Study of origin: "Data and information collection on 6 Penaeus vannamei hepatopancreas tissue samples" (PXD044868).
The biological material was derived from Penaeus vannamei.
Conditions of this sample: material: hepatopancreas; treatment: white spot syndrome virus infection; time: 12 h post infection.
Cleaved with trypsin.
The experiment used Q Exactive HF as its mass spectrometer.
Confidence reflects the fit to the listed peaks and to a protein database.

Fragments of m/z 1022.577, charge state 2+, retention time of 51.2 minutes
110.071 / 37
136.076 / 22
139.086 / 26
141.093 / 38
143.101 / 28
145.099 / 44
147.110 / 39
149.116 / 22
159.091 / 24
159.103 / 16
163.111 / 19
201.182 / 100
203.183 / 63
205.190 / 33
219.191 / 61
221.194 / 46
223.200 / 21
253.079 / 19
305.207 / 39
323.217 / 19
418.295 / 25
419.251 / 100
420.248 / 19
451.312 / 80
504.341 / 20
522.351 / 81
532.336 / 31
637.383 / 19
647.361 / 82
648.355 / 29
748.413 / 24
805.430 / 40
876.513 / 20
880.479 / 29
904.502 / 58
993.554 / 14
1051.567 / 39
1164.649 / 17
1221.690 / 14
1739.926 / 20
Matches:
1. (+304.21)-NLDTGVFLGWDAK(+304.21) - 90%
Modified residues: an iTRAQ 8-plex tag on the N-terminus and an iTRAQ 8-plex tag on K13
Chemical formula: C80[13C]14H146N22[15N]2O26
Cleavages seen: 12 of 12
Protein match: Acid ceramidase (C7M84_017905, A0A423SIR6)
Residues: 154-166
Organism: Penaeus vannamei
Precursor neutral mass: 2043.139 Da
Residues the ladder does not order: none
Peak annotations: 419.25 b1+, 647.36 b3+, 522.35 y2+, 451.31 y1+, 904.50 b6+, 805.43 b5+, 1051.57 b7+, 532.34 b2+, 880.48 y5+, 748.41 b4+, 159.09 imm(W), 504.34 a2+, 637.38 y3+, 1164.65 b8+, 1221.69 b9+, 993.55 y6+